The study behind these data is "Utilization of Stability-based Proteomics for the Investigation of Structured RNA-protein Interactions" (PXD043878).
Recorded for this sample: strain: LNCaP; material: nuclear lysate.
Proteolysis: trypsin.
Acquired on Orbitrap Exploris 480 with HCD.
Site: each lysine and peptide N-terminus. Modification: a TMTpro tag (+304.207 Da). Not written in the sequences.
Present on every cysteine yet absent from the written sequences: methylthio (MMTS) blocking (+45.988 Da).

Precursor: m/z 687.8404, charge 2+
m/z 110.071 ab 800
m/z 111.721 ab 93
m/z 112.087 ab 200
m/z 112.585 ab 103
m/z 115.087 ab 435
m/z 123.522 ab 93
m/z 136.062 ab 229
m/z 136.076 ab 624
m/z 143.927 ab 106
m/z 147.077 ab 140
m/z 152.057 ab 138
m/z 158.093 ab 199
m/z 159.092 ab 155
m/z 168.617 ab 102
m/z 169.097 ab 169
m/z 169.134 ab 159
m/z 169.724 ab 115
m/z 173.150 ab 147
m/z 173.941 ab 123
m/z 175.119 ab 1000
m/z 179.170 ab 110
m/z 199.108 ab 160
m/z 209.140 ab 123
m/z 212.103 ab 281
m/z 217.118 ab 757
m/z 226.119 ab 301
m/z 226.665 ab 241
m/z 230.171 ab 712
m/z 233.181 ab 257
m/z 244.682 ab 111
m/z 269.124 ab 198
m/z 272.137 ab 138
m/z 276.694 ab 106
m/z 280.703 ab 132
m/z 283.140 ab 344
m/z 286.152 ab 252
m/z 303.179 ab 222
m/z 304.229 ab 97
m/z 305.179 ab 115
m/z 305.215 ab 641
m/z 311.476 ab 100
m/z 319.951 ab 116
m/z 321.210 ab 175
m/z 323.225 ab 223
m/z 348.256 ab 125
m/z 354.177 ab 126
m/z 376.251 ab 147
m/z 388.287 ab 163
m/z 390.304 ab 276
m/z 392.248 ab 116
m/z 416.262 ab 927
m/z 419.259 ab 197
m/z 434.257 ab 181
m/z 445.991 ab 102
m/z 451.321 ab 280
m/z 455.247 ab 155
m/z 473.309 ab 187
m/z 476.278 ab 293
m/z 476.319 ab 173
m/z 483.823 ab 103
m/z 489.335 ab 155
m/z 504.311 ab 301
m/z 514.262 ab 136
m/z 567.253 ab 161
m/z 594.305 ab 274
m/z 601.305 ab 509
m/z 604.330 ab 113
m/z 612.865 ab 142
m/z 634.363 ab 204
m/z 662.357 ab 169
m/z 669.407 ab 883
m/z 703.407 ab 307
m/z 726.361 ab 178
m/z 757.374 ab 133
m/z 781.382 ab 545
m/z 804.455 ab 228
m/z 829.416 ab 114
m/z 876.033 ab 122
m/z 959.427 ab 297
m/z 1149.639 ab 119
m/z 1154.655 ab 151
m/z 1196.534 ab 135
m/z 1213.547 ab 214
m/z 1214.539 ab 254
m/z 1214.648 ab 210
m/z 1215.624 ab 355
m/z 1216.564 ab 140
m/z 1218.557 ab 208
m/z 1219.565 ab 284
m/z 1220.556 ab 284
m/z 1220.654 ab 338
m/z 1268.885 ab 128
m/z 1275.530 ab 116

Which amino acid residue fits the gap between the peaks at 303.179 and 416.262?
Gap 113.083: leucine or isoleucine (L/I), residue mass 113.084.

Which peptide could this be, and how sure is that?
1) SSDYSDLQR | very high

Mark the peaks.
y1 at 175.119 | y3 at 416.262 | cleaved tag at 305.215 | Y immonium at 136.076 | y6 at 781.382 | b6 at 959.427 | b3 at 594.305 | y2-NH3 at 286.152 | y2 at 303.179 | R-NH3 immonium at 112.087 | y1-NH3 at 158.093 | y4-NH3 at 514.262 | b4 at 757.374 | b1 at 392.248